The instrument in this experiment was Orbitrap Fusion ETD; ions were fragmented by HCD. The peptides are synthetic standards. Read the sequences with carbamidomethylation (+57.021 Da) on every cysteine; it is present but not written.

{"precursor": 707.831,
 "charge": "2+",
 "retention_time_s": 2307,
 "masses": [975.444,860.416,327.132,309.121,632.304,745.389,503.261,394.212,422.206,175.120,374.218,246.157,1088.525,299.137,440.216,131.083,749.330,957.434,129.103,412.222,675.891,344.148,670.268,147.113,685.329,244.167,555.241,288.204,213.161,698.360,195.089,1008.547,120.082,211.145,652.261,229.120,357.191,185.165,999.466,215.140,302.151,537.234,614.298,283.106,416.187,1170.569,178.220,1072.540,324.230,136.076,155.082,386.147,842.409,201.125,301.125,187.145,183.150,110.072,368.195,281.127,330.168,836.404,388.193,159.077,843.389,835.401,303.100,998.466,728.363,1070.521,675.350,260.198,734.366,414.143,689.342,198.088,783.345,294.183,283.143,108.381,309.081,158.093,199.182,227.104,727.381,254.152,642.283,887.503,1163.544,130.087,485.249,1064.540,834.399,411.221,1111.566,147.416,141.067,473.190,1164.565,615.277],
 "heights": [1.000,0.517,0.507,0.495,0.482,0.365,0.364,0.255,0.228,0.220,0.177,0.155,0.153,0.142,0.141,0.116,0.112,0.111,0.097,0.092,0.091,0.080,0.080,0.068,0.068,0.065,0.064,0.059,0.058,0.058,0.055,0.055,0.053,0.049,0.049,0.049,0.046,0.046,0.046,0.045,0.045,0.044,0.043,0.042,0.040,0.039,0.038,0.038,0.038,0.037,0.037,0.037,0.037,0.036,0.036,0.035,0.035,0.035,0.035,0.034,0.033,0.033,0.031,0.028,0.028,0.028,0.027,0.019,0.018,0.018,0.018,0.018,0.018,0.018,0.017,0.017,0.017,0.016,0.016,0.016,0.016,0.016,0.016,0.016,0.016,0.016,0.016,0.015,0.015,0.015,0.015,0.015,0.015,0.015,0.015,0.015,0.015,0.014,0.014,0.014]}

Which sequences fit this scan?
[-17.0265]-QGGTLDDLEEQAR
Confidence in the match: 99%

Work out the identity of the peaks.
175.12  y1
246.16  y2
374.22  y3
503.26  y4
632.30  y5
745.39  y6
860.42  y7
975.44  y8
1088.53  y9
327.13  b4
440.22  b5
555.24  b6
670.27  b7
158.09  y1-NH3
357.19  y3-NH3
485.25  y4-H2O
614.30  y5-H2O
615.28  y5-NH3
727.38  y6-H2O
728.36  y6-NH3
842.41  y7-H2O
843.39  y7-NH3
957.43  y8-H2O
1070.52  y9-H2O
309.12  b4-H2O
422.21  b5-H2O
537.23  b6-H2O
652.26  b7-H2O
141.07  a2
198.09  a3
299.14  a4
412.22  a5
642.28  a7
131.08  int(GT-CO)
159.08  int(GT)
187.15  int(TL-CO)
201.13  int(LD-CO)
215.14  int(TL)
229.12  int(LD)
330.17  int(TLD)
344.15  int(LDD)
473.19  int(DDLE)

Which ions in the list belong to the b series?
b4, b5, b6 and b7.

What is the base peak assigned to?
The peak at m/z 975.444 is the ion y8, which here means the last 8 residues (DDLEEQAR), charge 1+.

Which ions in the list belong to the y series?
y1, y2, y3, y4, y5, y6, y7, y8 and y9.

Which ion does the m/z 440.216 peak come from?
The annotation at m/z 440.216 is b5, which stands for the first 5 residues (QGGTL), charge 1+.